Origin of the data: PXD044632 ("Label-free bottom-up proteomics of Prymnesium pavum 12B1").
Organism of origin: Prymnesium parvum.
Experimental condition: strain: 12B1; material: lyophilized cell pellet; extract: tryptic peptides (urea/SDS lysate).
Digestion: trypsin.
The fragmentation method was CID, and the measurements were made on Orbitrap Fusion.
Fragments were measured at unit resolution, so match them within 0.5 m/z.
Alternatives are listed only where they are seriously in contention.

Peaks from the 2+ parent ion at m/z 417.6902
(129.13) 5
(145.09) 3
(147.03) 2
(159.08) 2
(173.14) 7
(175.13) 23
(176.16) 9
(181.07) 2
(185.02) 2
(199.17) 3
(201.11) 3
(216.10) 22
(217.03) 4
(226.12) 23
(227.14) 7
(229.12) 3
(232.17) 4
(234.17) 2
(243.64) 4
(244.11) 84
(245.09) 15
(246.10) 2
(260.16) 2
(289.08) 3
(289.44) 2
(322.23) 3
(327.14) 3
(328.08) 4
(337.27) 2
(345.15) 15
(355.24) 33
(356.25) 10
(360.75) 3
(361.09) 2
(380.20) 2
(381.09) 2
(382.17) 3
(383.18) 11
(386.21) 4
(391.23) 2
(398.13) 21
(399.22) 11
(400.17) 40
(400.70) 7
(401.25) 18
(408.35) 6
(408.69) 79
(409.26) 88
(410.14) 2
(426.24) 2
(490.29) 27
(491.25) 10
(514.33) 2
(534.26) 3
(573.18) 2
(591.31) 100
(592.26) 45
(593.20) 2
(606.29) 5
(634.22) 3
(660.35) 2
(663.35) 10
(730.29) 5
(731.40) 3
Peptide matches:
  NETAPM[Oxidation]R (high, 95%)
Mods: oxidation on M6
Theoretical neutral mass: 833.3702 Da
Backbone bonds with an ion: 4 of 6
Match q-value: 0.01
Organism: Prymnesium parvum
Peak assignments:
y5 591.31
b2 244.11
p-18^2 408.69
y5 iso1 592.26
y4 490.29
b2-18 226.12
y1 175.13
a2 216.10
b4-18 398.13
b3 345.15
y4 iso1 491.25
b3-17 328.08
y2 322.23
b3-18 327.14
b6 660.35